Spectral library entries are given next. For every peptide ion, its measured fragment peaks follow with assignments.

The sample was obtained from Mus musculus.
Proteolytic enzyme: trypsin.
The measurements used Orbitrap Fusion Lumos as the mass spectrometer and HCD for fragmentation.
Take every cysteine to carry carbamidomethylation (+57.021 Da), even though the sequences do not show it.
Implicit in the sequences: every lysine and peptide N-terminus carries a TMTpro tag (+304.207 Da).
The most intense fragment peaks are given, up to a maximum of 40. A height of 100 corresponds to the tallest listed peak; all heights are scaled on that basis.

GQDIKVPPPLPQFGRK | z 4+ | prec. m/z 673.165
BEGIN PEAKS
120.081|12 "F immonium"
230.171|40
305.215|25 "whole tag"
323.225|25
388.288|17
405.251|13 "int. PPPL"
451.321|47 "y1"
514.234|17
522.358|15
551.317|12
575.351|13
575.858|63 "b5(2+)"
584.340|23
605.322|47 "b3"
611.397|15
623.407|12
623.883|15 "y8(2+)"
625.393|82 "b6(2+)"
646.366|16
679.389|13
695.780|22 "y13(3+)"
718.408|14 "b4"
720.938|100 "y10(2+)"
820.832|11
843.841|28
844.174|49
930.516|20
931.018|29
1008.566|13
1036.624|21 "y6"
1091.648|15
1093.659|13
1185.691|20
1187.704|31
1246.762|16 "y8"
1282.741|17
1284.742|13
1285.750|23
1343.812|20 "y9"
1440.868|52 "y10"
END PEAKS
Confidence: secure, 99%

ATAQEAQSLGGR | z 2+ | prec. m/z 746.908
BEGIN PEAKS
175.119|13 "y1"
178.256|11
210.025|14
230.170|17
241.083|10
272.136|7 "y3-NH3"
305.215|8 "whole tag"
330.130|11
348.257|9 "a1"
376.252|20 "b1"
402.247|7 "y4"
403.223|13
477.300|13 "b2"
489.278|10 "y5"
541.298|9
542.303|11
548.338|11 "b3"
676.396|12 "b4"
688.375|32 "y7"
737.903|10 "precursor-H2O(2+)"
805.440|20 "b5"
817.421|8 "y8"
876.474|13 "b6"
945.475|11 "y9"
1004.537|8 "b7"
1016.515|14 "y10"
1073.551|7 "b8-H2O"
1117.562|30 "y11"
1188.597|12
1263.643|20
1315.654|8
1317.667|8
1318.670|12
1319.664|15
1320.666|19
1332.677|54
1335.683|81
1336.687|100
1338.687|88
1364.680|8
END PEAKS
Confidence: secure, 99%

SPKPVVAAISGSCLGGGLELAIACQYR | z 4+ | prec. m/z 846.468
BEGIN PEAKS
175.119|13 "y1"
178.259|7
243.134|8 "int. LE"
272.172|20
392.247|12 "b1"
406.269|19
429.948|23
453.627|14
461.305|26 "b3(2+)"
491.321|9
520.667|8
559.365|25 "b5(2+)"
608.900|31 "b6(2+)"
626.273|27 "y4"
644.419|46 "b7(2+)"
679.937|100 "b8(2+)"
697.310|47 "y5"
736.479|51 "b9(2+)"
779.995|20 "b10(2+)"
799.505|7 "b11-H2O(2+)"
808.507|7 "b11(2+)"
810.394|36 "y6"
843.018|10 "b12-H2O(2+)"
843.518|12 "b12-H2O(2+) 13C"
852.027|12 "b12(2+)"
881.431|42 "y7"
886.532|8
887.035|10
918.541|8
923.034|8 "b13-H2O(2+)"
923.532|12 "b13-NH3(2+)"
932.038|9 "b13(2+)"
932.538|13 "b13(2+) 13C"
989.081|8
994.515|27 "y8"
1074.113|8 "b17(2+)"
1074.614|15 "b17(2+) 13C"
1123.557|24 "y9"
1407.707|17 "y13"
1408.709|17 "y13 13C"
END PEAKS
Confidence: secure, 99%